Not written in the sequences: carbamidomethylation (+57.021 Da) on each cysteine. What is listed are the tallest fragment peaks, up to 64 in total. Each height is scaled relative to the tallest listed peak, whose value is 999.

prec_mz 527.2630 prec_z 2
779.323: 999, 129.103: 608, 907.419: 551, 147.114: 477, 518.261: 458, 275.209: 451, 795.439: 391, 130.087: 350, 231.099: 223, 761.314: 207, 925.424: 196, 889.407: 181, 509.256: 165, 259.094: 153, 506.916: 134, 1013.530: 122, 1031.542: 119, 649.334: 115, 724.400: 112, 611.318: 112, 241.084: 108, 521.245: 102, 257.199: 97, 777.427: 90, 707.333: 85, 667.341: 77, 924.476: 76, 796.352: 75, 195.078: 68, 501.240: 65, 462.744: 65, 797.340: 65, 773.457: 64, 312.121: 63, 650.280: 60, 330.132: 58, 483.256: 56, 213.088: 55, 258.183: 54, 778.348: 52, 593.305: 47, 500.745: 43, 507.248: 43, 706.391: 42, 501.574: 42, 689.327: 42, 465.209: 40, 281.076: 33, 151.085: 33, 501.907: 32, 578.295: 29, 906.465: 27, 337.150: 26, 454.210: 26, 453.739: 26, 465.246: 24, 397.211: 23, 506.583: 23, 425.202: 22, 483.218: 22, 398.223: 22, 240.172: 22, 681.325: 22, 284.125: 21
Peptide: EEALQADKK + a sodium ion in place of a proton (+21.982 Da) (site open)
P(correct): 0.90
Observed mass: 1052.511 Da
Ions assigned:
779.323: 999 = b7, 129.103: 608 = y1-H2O, 907.419: 551 = b8, 147.114: 477 = y1, 518.261: 458 = prec-H2O^2+, 275.209: 451 = y2, 795.439: 391 = y7, 130.087: 350 = y1-NH3, 231.099: 223 = a2, 761.314: 207 = b7-H2O, 925.424: 196 = ?, 889.407: 181 = b8-H2O, 509.256: 165 = ?, 259.094: 153 = b2, 506.916: 134 = ?, 1013.530: 122 = ?, 1031.542: 119 = ?, 649.334: 115 = ?, 724.400: 112 = y6, 611.318: 112 = y5, 241.084: 108 = b2-H2O, 521.245: 102 = ?, 257.199: 97 = y2-H2O, 777.427: 90 = y7-H2O, 707.333: 85 = ?, 667.341: 77 = ?, 924.476: 76 = y8, 796.352: 75 = ?, 195.078: 68 = ?, 501.240: 65 = ?, 462.744: 65 = y8^2+, 797.340: 65 = ?, 773.457: 64 = ?, 312.121: 63 = b3-H2O, 650.280: 60 = ?, 330.132: 58 = b3, 483.256: 56 = y4, 213.088: 55 = ?, 258.183: 54 = y2-NH3, 778.348: 52 = ?, 593.305: 47 = y5-H2O, 500.745: 43 = ?, 507.248: 43 = ?, 706.391: 42 = y6-H2O, 501.574: 42 = ?, 689.327: 42 = ?, 465.209: 40 = int. QAD[Cation:Na]K, 281.076: 33 = ?, 151.085: 33 = ?, 501.907: 32 = ?, 578.295: 29 = ?, 906.465: 27 = y8-H2O, 337.150: 26 = int. AD[Cation:Na]K, 454.210: 26 = b8^2+, 453.739: 26 = y8-H2O^2+, 465.246: 24 = y4-H2O, 397.211: 23 = ?, 506.583: 23 = ?, 425.202: 22 = b4-H2O, 483.218: 22 = ?, 398.223: 22 = y7^2+, 240.172: 22 = ?, 681.325: 22 = ?, 284.125: 21 = ?

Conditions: The digest was prepared with trypsin. The instrument was Orbitrap Exploris 480, and the fragmentation method was HCD.